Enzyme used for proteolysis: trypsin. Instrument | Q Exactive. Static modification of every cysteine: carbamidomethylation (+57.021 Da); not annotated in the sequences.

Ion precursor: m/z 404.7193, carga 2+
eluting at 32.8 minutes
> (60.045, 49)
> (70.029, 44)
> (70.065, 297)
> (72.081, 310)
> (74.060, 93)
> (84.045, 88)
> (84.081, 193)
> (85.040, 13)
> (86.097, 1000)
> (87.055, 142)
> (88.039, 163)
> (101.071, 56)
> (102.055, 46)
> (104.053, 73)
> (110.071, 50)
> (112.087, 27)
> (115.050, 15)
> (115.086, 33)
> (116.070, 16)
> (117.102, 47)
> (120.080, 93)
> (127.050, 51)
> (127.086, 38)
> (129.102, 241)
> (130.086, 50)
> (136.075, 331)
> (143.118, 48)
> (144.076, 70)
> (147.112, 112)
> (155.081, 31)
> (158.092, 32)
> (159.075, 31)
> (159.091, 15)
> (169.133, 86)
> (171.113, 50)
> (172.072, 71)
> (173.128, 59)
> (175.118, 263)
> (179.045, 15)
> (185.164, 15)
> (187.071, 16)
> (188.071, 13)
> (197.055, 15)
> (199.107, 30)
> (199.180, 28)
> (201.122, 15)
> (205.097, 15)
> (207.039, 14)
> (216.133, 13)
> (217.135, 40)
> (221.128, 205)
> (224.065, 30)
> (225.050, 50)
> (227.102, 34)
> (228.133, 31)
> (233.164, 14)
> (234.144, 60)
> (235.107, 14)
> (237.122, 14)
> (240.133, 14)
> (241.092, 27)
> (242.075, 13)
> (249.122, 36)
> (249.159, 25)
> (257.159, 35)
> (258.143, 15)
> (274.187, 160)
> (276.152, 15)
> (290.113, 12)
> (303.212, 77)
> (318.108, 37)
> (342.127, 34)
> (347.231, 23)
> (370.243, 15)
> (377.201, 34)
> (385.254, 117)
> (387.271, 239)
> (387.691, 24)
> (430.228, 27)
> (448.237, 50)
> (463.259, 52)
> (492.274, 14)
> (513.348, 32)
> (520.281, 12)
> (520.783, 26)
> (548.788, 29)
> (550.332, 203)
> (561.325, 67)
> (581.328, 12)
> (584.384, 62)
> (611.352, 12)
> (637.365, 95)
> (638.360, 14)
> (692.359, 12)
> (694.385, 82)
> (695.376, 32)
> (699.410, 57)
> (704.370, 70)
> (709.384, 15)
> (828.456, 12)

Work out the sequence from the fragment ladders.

Neutral precursor mass: 807.424 Da, from m/z 404.7193 at charge 2+.

y ions, from the C-terminus, starting at water plus a proton (19.018):
y1 175.118: +156.100 = R
y2 274.187: +99.069 = V
y3 387.271: +113.084 = L/I
y4 550.332: +163.061 = Y
y5 637.365: +87.033 = S
y6 694.385: +57.020 = G
Beyond the last y ion, up to the whole peptide (MH+): 114.05 = N

So the match is NGSYLVR, and its mass works out to 807.424 Da. Caveat: nothing in these steps tells L from I.

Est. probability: 0.99
Fragment matches:
60.045 imm S
72.081 imm V
86.097 imm L/I
87.055 a1
112.087 imm R-NH3
136.075 imm Y
144.076 a2
158.092 y1-NH3
172.072 b2
175.118 y1
241.092 b3-H2O
242.075 b3-NH3
257.159 y2-NH3
274.187 y2
370.243 y3-NH3
387.271 y3
550.332 y4
637.365 y5
694.385 y6
Probable co-eluting peptide: LGGGPEDAKPIR [z=3] - b2 171.113, b3 228.133, y3 385.254, y4 513.348, y5 584.384, y6 699.410, y7 828.456